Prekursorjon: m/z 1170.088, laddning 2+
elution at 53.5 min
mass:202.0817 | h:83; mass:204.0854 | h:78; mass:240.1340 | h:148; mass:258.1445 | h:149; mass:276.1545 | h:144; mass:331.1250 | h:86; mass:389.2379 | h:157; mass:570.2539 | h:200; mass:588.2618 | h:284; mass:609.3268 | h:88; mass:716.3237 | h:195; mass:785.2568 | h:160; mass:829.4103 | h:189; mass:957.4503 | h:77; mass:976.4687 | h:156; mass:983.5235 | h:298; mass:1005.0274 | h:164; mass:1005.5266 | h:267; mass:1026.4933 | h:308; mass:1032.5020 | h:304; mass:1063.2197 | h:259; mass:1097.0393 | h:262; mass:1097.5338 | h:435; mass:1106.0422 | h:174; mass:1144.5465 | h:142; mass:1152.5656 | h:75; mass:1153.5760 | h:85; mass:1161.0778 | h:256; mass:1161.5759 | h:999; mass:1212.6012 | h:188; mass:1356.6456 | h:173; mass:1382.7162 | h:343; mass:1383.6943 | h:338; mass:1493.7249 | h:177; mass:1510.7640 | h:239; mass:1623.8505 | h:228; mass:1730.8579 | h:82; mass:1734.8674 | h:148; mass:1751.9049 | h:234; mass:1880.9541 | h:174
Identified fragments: y2 +EK at 276.1545, y3 +I at 389.2379, y5 +GY at 609.3268, y8 +RFA at 983.5235, y10 +ND at 1212.6012, y12 +GL at 1382.7162, y13 +Q at 1510.7640, y14 +L at 1623.8505, y15 +Q at 1751.9049, y16 +E at 1880.9541, y17²⁺ +K at 1005.0274, b2 +SN at 202.0817, b3 +E at 331.1250, b5 +KE at 588.2618, b6 +Q at 716.3237, b7 +L at 829.4103, b8 +Q at 957.4503, b12 at 1356.6456, b15 +RFA at 1730.8579, b18²⁺ +GYI at 1032.5020, b19²⁺ +E at 1097.0393, y2-H2O at 258.1445, y13-NH3 at 1493.7249, y15-NH3 at 1734.8674, b5-H2O at 570.2539, precursor-H2O²⁺ at 1161.0778, precursor-NH3²⁺ at 1161.5759, y17²⁺ isotope at 1005.5266, b19²⁺ isotope at 1097.5338
Best candidate: SNEKEQLQGLNDRFAGYIEK
Confidence: 0.99
Modifications: none
Theoretical neutral mass: 2338.1553 Da
Share of listed intensity explained: 78%
Backbone bonds with an ion: 13 of 19
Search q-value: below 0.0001
Order taken from the database: S1-N2, G9-L10, N11-D12, R13-A15, G16-Y17

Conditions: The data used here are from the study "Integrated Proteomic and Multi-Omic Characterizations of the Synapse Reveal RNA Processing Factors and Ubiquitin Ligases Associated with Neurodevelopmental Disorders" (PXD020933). The study's record names Homo sapiens and Mus musculus. Protease for the digest: trypsin. Note that the data were acquired on Q Exactive with HCD fragmentation.